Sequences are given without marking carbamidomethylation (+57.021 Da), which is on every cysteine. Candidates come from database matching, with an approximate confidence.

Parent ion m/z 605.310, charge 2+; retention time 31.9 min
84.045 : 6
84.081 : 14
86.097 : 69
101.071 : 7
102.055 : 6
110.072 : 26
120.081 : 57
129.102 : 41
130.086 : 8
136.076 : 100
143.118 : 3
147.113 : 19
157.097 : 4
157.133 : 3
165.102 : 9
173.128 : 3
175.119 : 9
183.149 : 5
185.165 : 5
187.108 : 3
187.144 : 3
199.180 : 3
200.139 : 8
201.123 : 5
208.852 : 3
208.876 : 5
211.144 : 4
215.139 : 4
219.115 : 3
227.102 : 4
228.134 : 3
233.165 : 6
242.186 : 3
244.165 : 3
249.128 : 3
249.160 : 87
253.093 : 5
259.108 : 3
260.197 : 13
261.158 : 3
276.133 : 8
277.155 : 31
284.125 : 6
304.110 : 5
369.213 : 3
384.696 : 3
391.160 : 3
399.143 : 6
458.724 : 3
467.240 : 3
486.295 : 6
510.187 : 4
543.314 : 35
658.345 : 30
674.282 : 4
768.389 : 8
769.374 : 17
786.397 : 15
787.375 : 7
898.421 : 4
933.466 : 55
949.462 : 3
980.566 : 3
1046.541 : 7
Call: YLFQDGPEIK [99%]
Mods: none | Calculated monoisotopic mass: 1208.6077 Da | Share of listed intensity explained: 80% | Bonds covered: 8 of 9 | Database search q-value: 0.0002 | Measured neutral mass: 1208.605 Da | Order not fixed by the main ion series: P7-E8
Ion assignments: 84.045 (E-H2O immonium), 84.081 (K-NH3 immonium), 86.097 (L/I immonium), 101.071 (Q immonium), 102.055 (E immonium), 120.081 (F immonium), 129.102 (y1-H2O), 130.086 (y1-NH3), 136.076 (Y immonium), 147.113 (y1), 227.102 (int(PE)), 233.165 (int(LF-CO)), 242.186 (y2-H2O), 249.160 (a2), 260.197 (y2), 261.158 (int(LF)), 276.133 (int(FQ)), 277.155 (b2), 284.125 (int(GPE)), 384.696 (y7-H2O^2), 391.160 (int(FQD)), 458.724 (y8-NH3^2), 467.240 (y8^2), 486.295 (y4), 543.314 (y5), 658.345 (y6), 768.389 (y7-H2O), 769.374 (y7-NH3), 786.397 (y7), 933.466 (y8), 1046.541 (y9)

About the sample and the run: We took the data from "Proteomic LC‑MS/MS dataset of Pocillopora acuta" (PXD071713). Sample organism: Pocillopora acuta. Experimental condition: material: whole larvae (pool of 10); time: stage 4 settler. The sample was digested using trypsin. These are HCD spectra acquired on Q Exactive HF.